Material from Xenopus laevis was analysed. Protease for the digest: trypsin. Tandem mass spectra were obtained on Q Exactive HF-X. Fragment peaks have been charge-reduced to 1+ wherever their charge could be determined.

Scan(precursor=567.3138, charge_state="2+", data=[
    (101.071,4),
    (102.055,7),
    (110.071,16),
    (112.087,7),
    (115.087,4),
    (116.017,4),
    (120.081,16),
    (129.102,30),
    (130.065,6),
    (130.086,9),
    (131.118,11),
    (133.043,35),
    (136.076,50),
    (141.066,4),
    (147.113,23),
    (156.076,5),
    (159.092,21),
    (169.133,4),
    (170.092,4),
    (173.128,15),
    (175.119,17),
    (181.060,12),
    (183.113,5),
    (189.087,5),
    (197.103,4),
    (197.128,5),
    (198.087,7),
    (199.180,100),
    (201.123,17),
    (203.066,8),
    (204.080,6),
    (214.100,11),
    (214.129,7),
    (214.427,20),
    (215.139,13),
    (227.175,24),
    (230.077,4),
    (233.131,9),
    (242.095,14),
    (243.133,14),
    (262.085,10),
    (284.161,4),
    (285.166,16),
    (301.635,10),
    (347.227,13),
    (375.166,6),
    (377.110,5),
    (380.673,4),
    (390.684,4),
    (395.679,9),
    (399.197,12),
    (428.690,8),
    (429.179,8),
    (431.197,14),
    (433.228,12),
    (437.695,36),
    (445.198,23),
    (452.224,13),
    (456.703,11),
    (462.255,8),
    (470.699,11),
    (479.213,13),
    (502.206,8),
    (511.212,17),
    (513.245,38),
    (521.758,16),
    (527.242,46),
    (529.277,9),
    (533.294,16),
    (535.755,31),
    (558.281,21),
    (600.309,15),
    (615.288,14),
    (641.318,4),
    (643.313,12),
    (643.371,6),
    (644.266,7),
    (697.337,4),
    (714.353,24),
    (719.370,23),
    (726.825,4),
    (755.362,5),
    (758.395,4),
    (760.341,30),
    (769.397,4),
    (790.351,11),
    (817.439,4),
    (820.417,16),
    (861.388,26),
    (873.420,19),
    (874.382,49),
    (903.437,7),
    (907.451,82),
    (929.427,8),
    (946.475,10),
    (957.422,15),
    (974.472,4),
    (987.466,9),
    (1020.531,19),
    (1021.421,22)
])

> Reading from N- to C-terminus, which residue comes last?
Lysine, i.e. K.

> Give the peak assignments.
y1-H2O 129.102
y1-NH3 130.086
y1 147.113
W immonium 159.092
a2 199.180
b2 227.175
y3 347.227
STW internal 375.166
y4 462.255
y5 533.294
y6 719.370
b7-H2O 769.397
y7 820.417
y8 907.451
y9 1020.531

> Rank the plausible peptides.
ILSTWADTVK
Confidence in the match: firm